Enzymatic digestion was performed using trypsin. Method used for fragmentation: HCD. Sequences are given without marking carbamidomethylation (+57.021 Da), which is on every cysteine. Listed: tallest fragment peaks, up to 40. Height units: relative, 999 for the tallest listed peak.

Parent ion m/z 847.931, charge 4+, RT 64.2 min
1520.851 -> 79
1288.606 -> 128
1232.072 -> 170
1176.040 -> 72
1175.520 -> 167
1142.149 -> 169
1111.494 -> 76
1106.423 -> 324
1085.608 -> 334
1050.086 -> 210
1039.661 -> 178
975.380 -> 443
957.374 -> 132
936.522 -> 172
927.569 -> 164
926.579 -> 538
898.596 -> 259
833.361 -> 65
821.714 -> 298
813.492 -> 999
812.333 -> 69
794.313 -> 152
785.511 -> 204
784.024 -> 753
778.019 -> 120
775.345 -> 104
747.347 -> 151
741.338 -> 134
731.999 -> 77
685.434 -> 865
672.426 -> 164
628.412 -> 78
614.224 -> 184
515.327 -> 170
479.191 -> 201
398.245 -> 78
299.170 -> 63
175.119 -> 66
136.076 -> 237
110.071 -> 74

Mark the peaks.
ion	m/z
y1 +R	175.119
y4 +NLL	515.327
y5 +L	628.412
y6 +G	685.434
y7 +Q	813.492
y8 +L	926.579
y9 +L	1039.661
y13	1520.851
y16²⁺ +THL	936.522
y18²⁺ +NL	1050.086
y19²⁺ +A	1085.608
y20²⁺ +L	1142.149
b5	614.224
b7 +PT	812.333
b8 +Y	975.380
b9 +M	1106.423
b19²⁺	1111.494
b19³⁺	741.338
b20²⁺ +Q	1175.520
b20³⁺	784.024
b21²⁺ +L	1232.072
b21³⁺	821.714
b22²⁺ +L	1288.606
b7-H2O	794.313
b8-H2O	957.374
b8-H2O²⁺	479.191
int. LAN	299.170
imm. H	110.071
imm. Y	136.076

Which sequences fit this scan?
1. (+42.01)-MDHTSPTYMLANLTHLHSEQLLQGLNLLR (confidence 0.99)